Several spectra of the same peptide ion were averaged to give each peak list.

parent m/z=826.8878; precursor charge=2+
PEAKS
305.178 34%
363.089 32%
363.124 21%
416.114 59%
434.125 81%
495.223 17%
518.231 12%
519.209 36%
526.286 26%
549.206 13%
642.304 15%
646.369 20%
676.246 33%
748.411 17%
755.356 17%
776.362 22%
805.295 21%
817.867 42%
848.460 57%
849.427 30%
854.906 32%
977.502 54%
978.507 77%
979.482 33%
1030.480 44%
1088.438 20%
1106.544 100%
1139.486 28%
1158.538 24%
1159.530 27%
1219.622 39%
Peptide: DC[Carbamidomethyl]SALEETTVELGTK [firm]
PTMs: carbamidomethylation on C2
Theoretical neutral mass: 1651.7611 Da
Residues the ladder does not order: D1-S3, V10-L12, G13-K15
Matched peaks:
- y3, 305.18
- b3, 363.09
- b4-H2O, 416.11
- b4, 434.13
- y6, 646.37
- b6, 676.25
- b7, 805.30
- parent-H2O^2, 817.87
- y8, 848.46
- y9, 977.50
- b10-H2O, 1088.44
- y10, 1106.54
- y11, 1219.62

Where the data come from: Source species: Zea mays. Fragmented by CID.